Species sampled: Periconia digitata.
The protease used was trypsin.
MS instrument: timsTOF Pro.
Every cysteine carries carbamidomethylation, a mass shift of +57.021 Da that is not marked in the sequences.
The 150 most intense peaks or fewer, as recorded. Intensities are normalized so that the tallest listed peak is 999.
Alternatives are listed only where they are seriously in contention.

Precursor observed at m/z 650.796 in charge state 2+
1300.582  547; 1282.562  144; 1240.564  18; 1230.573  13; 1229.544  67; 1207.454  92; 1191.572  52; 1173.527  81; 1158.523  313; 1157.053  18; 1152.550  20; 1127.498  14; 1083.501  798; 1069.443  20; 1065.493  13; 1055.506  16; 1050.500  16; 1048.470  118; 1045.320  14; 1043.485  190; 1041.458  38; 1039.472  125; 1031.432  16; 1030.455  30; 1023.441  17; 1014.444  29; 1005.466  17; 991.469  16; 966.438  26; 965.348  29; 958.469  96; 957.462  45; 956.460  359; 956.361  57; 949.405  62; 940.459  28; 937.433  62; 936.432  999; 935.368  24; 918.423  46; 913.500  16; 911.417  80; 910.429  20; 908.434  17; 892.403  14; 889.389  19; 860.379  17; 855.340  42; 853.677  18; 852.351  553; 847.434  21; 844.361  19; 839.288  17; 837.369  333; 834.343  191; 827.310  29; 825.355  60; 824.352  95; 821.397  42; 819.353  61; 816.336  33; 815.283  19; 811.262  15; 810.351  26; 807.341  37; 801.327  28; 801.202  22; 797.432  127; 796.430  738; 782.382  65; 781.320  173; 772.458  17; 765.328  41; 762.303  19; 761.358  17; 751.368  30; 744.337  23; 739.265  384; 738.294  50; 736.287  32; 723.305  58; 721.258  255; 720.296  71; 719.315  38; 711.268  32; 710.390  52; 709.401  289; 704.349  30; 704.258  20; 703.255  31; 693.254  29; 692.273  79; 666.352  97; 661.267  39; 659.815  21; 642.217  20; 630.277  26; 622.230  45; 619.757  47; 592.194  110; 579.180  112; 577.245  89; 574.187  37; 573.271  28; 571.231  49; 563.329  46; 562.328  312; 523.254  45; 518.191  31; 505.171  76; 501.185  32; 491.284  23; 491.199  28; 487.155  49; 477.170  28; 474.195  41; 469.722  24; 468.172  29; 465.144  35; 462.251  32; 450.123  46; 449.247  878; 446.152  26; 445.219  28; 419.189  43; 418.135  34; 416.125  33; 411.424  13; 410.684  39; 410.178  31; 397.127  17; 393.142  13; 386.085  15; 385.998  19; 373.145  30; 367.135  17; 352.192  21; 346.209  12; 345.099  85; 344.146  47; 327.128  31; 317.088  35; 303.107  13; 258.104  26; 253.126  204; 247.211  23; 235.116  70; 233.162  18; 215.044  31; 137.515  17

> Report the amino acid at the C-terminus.
Histidine, i.e. H.

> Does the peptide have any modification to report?
No, there is none to report.

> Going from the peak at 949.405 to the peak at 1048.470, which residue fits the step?
Taking the difference yields 99.065, in agreement with valine (V), residue mass 99.068.

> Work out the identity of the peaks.
* 253.126 = y2
* 352.192 = y3
* 449.247 = y4
* 562.328 = y5
* 709.401 = y6
* 796.430 = y7
* 956.460 = y8
* 1043.485 = y9
* 1158.523 = y10
* 1229.544 = y11
* 258.104 = b3
* 505.171 = b5
* 592.194 = b6
* 739.265 = b7
* 852.351 = b8
* 949.405 = b9
* 1048.470 = b10
* 235.116 = y2-H2O
* 469.722 = y8-H2O(2+)
* 327.128 = b4-H2O
* 487.155 = b5-H2O
* 574.187 = b6-H2O
* 721.258 = b7-H2O
* 834.343 = b8-H2O
* 1030.455 = b10-H2O
* 1127.498 = b11-H2O
* 477.170 = a5
* 711.268 = a7
* 824.352 = a8
* 1300.582 = precursor
* 450.123 = int DSCS
* 563.329 = y5 13C
* 797.432 = y7 13C
* 825.355 = a8 13C
* 957.462 = y8 13C

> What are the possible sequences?
- AADSCSFIPVPH [0.99]

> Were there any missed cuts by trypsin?
None present.

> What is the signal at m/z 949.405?
m/z 949.405 is b9: the first 9 residues (AADSCSFIP), charge 1+.

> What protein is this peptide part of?
Eukaryotic translation initiation factor 3 subunit F (PDIGIT_LOCUS11148, A0A9W4UKT9), residues 219 to 230.